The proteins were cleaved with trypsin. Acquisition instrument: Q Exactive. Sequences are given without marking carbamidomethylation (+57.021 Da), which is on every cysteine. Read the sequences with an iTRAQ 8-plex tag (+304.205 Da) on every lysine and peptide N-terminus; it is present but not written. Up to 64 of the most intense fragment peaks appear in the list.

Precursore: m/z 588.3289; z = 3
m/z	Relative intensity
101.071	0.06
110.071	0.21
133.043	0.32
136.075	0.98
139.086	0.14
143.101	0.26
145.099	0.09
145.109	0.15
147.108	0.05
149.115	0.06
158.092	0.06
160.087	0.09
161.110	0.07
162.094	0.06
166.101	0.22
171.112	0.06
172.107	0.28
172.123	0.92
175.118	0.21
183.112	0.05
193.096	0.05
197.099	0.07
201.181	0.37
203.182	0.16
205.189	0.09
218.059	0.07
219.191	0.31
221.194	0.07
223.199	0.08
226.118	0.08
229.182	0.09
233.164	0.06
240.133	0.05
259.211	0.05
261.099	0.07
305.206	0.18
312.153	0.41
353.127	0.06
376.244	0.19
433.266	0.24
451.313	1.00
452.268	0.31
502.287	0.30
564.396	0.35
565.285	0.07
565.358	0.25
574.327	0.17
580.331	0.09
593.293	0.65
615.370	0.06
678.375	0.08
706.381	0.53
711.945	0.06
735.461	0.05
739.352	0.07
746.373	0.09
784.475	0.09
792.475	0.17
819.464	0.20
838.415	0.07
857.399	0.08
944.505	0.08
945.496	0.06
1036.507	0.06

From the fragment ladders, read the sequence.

Precursor at m/z 588.3289 and 3+, hence neutral mass 1761.965 Da.

y series read C-terminus first; origin at water plus a proton (19.018):
y1 451.313: +432.295 = K(+304.21)
y2 564.396: +113.083 = L/I
y4 784.475: +220.079 = possibly G + Y (order not shown)
y5 944.505: +160.030 = C(+57.02)
Step from the final y ion to the whole peptide (MH+): 818.47 = an open gap

b series from the N-terminal end, starting value H+ (1.007):
b1 376.244: +375.237 = A with the terminal +304.21
b2 433.266: +57.022 = G
b3 593.293: +160.027 = C(+57.02)
b4 706.381: +113.088 = L/I
b5 819.464: +113.083 = L/I
b7 1036.507: +217.043 = possibly C(+57.02) + G (order not shown)
Taking water and the last b ion from MH+ leaves 708.45 = an open gap

Across the two ladders, b 1036.507 to the complement of y 784.475: 57.00 = G
Across the two ladders, b 1036.507 to the complement of y 564.396: 163.08 = Y

Result: AGCILCGYLK, 1761.973 Da (calculated). The ladders do not distinguish L from I.

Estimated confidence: 0.99
Annotation: 451.313 y(1), 564.396 y(2), 784.475 y(4), 944.505 y(5), 376.244 b(1), 433.266 b(2), 593.293 b(3), 706.381 b(4), 819.464 b(5), 1036.507 b(7), 133.043 C(cam) immonium, 136.075 Y immonium, 305.206 cleaved tag